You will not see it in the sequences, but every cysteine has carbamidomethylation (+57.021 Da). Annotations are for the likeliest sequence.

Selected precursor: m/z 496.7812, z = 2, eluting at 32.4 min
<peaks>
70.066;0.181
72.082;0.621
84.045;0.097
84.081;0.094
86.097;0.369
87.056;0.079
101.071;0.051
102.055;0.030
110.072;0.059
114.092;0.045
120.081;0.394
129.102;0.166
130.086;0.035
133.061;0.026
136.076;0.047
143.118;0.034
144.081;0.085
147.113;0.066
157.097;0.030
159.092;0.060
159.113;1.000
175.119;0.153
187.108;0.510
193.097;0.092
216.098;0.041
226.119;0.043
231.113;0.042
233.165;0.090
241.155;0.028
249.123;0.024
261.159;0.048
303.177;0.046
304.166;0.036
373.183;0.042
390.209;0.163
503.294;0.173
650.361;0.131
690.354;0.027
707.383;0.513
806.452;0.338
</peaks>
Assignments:
mz,ion
175.12,y1
303.18,y2
390.21,y3
503.29,y4
650.36,y5
707.38,y6
806.45,y7
187.11,b2
373.18,y3-NH3
690.35,y6-NH3
159.11,a2
129.10,VG-CO internal
157.10,VG internal
216.10,SQ internal
233.17,FL-CO internal
261.16,FL internal
304.17,VGF internal
72.08,V immonium
84.05,Q-NH3 immonium
86.10,L/I immonium
101.07,Q immonium
120.08,F immonium
Assignment: SVVGFLSQR 99%
Elemental formula: C44H73N13O13
Cleavages seen: 7 of 8
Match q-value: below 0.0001
Protein match: DDB1- and CUL4-associated factor 5 (DCAF5, Q96JK2)
Protein positions: 13-21
Species: Homo sapiens
Order not shown by the fragments: S1-V2

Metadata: This one is from Homo sapiens. Recorded for this sample: strain: HEK293T; material: cells; treatment: paclitaxel (mitotic arrest); time: mitosis; medium: DMEM with 10% fetal bovine serum; extract: anti-FLAG immunoprecipitation, in-gel digest. Digestion of the proteins employed trypsin. Tandem mass spectra were obtained on Q Exactive HF by means of HCD fragmentation.